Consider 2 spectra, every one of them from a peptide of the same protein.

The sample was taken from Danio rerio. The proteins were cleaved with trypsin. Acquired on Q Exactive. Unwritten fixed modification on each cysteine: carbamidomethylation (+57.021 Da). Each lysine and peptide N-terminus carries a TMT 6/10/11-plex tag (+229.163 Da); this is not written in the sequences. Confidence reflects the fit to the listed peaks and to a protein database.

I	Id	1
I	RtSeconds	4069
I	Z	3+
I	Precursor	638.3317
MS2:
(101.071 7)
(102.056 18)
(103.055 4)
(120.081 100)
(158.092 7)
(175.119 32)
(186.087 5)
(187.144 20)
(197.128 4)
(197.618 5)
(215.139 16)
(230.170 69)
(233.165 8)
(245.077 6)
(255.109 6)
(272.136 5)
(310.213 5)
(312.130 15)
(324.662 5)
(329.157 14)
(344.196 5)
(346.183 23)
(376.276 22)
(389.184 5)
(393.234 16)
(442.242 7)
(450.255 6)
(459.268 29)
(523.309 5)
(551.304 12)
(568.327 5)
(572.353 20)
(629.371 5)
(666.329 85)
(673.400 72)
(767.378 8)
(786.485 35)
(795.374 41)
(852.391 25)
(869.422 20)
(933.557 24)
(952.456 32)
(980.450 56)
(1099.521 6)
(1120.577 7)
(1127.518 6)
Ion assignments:
imm Q 101.071
imm E 102.056
imm F 120.081
y1-NH3 158.092
y1 175.119
int. GQ 186.087
int. IT-CO 187.144
int. IT-H2O 197.128
int. IT 215.139
tag ion 230.170
int. DE 245.077
y2-NH3 272.136
y3-NH3 329.157
y3 346.183
b1 393.234
y4-NH3 442.242
b2 450.255
y4 459.268
a3 523.309
b3 551.304
y5 572.353
b4 666.329
y6 673.400
a5 767.378
y7 786.485
b5 795.374
b6 852.391
y8 933.557
a7 952.456
b7 980.450
a8 1099.521
b8 1127.518
Interpretation: YGTDEGQFITILGNR, almost certain

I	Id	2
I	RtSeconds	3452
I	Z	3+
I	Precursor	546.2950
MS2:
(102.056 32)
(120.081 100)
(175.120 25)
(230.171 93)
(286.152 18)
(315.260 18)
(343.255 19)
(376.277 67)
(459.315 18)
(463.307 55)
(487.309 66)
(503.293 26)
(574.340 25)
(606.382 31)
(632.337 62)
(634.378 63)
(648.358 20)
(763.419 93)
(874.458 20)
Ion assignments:
imm E 102.056
imm F 120.081
y1 175.120
tag ion 230.171
y2-NH3 286.152
a1 315.260
b1 343.255
a3 459.315
b3 487.309
y4 503.293
a4 606.382
y5 632.337
b4 634.378
b5 763.419
y7 874.458
Interpretation: LSGFEIEESIQR, almost certain

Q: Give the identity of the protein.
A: Annexin (anxa5b, Q803A1).

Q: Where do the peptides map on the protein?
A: YGTDEGQFITILGNR (183-197), LSGFEIEESIQR (212-223).

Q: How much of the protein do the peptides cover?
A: Residues covered: 27; residues in the protein: 317; coverage: 9%.